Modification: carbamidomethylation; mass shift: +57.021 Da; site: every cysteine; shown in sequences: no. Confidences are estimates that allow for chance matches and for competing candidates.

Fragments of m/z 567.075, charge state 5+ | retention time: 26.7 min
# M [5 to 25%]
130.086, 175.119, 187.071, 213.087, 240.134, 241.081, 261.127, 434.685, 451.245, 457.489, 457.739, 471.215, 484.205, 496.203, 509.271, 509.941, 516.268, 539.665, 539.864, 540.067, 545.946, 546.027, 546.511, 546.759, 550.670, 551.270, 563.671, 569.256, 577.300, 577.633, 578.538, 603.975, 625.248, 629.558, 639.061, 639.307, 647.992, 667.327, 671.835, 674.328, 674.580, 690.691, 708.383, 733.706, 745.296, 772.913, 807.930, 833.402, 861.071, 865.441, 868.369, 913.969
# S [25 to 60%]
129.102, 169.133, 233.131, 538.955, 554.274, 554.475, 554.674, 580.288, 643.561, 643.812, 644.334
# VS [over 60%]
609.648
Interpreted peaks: 175.119 [y1 +R], 451.245 [y7(2+)], 580.288 [y9(2+) +EE], 644.334 [y10(2+) +K], 708.383 [y11(2+) +K], 807.930 [y13(2+) +AQ], 538.955 [y13(3+)], 865.441 [y14(2+) +D], 577.300 [y14(3+)], 913.969 [y15(2+) +P], 609.648 [y15(3+)], 647.992 [y16(3+) +D], 690.691 [y17(3+) +K], 733.706 [y18(3+) +E], 261.127 [b2 +M(+15.99)L], 569.256 [b6-CH4SO], 233.131 [a2], 554.274 [p-CH4SO(5+)], 563.671 [p-NH3(5+)], 187.071 [GE internal], 213.087 [DP internal], 554.475 [p-CH4SO(5+) isotope], 554.674 [p-CH4SO(5+) 2nd isotope], 577.633 [y14(3+) isotope]
Candidate peptides:
  M(+15.99)LGGEEEKDPDAQKKEEERQEALR 99%
Modified residues: oxidation on M1; Formula: C115H191N35O46S; Monoisotopic mass: 2830.3403 Da; Explained intensity: 55%; Observed mass: 2830.339 Da

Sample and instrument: Sample origin: Homo sapiens. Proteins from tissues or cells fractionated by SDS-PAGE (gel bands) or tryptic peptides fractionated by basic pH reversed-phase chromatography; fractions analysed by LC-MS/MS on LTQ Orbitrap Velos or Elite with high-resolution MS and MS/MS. Sample conditions: clinical group: histologically normal; time: adult; material: frontal cortex; extract: basic reversed-phase peptide fractionation; method: basic reversed-phase fractionation, LTQ Orbitrap Elite; fraction: 06. For digestion, trypsin was used. Acquired with HCD fragmentation.